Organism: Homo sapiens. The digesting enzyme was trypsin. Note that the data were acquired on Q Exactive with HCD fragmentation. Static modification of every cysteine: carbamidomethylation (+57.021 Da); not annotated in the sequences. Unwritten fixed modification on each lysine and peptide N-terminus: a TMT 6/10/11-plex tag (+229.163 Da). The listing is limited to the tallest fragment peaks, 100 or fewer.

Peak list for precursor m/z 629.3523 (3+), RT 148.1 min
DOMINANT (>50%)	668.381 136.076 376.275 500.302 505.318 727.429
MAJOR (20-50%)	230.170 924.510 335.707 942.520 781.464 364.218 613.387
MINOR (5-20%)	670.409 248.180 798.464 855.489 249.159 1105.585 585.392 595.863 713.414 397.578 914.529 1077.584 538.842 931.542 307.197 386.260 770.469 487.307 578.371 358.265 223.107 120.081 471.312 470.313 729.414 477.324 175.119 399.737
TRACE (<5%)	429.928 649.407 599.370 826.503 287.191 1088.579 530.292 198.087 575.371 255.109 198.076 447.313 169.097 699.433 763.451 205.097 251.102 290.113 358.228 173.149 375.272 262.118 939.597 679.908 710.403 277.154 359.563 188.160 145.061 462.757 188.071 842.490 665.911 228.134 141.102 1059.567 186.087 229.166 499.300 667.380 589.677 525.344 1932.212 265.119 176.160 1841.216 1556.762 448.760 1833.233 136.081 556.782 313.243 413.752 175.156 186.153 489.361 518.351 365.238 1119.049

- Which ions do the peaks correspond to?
  y1 at 376.275, y2 at 505.318, y3 at 668.381, y4 at 781.464, y7 at 1088.579, b1 at 287.191, b2 at 386.260, b3 at 500.302, b4 at 613.387, b5 at 670.409, b6 at 727.429, b7 at 798.464, b8 at 855.489, b9 at 942.520, b10 at 1105.585, y2-H2O at 487.307, y4-H2O at 763.451, b6-NH3 at 710.403, b9-H2O at 924.510, a2 at 358.265, a4 at 585.392, a6 at 699.433, a7 at 770.469, a9 at 914.529, a10 at 1077.584, internal GS at 145.061, internal GGA at 186.087, internal SY-CO at 223.107, internal NI at 228.134, internal YI-CO at 249.159, internal SY at 251.102, internal YI at 277.154, imm Y at 136.076, cleaved tag at 230.170

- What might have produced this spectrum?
  GVNIGGAGSYIYEK
Reliability: 0.99
Alternatives: -

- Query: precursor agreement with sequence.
  The theoretical value, m/z 629.3523, yields a relative error of 0.0 ppm.

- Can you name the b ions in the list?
  b1, b2, b3, b4, b5, b6, b7, b8, b9 and b10.

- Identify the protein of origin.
  Cysteine-rich protein 2 (CRIP2, P52943), residues 66 to 79.

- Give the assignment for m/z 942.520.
  Ion b9 is the peak at m/z 942.520: the first 9 residues (GVNIGGAGS), charge 1+.